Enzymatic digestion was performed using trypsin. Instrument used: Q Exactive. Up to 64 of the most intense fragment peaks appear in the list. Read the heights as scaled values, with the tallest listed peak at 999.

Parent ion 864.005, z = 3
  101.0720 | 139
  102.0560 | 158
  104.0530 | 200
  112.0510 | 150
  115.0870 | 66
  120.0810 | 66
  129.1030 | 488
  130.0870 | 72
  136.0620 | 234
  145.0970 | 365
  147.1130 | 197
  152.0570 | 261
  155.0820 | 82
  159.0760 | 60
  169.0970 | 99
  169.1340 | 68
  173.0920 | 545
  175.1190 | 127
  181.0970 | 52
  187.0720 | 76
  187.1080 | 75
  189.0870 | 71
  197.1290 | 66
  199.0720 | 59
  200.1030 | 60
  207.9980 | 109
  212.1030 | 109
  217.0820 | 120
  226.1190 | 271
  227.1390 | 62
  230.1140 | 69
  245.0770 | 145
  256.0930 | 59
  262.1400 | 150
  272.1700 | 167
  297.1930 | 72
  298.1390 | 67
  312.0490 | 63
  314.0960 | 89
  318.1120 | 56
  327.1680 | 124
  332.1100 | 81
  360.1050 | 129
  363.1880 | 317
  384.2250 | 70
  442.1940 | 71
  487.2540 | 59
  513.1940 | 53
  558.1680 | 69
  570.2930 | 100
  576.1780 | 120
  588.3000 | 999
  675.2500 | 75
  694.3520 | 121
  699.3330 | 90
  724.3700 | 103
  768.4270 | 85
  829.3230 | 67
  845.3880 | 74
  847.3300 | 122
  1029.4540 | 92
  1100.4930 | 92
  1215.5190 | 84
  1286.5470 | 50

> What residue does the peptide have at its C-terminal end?
That is lysine (K).

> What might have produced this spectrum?
TAVSEDEDVEMADAS[Phospho]DEQPQTDK 99%

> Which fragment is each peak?
y5 588.3000
b2 173.0920
y1-18 129.1030
a2 145.0970
y3 363.1880
int(QP) 226.1190
imm. M 104.0530
y1 147.1130
imm. E 102.0560
y2 262.1400
int(ED) 245.0770
imm. Q 101.0720
int(DED) 360.1050
int(PQT) 327.1680
b8 847.3300
int(SE) 217.0820
int(QT-18) 212.1030
y5-18 570.2930
int(VS-18) 169.0970
y9-98 1029.4540
y10-98 1100.4930
y6-17 699.3330
int(SED-18) 314.0960
y11-98 1215.5190
b2-18 155.0820
int(SED) 332.1100
int(AD) 187.0720
int(VS) 187.1080
y1-17 130.0870
int(PQTD) 442.1940
int(SE-28) 189.0870
int(QT) 230.1140
b8-18 829.3230
int(AD-28) 159.0760
int(SE-18) 199.0720
int(MAD) 318.1120
y12-98 1286.5470

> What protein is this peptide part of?
PWWP domain-containing protein (crf4-3, Q7SH45), residues 320 to 342.

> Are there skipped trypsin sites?
The peptide contains none.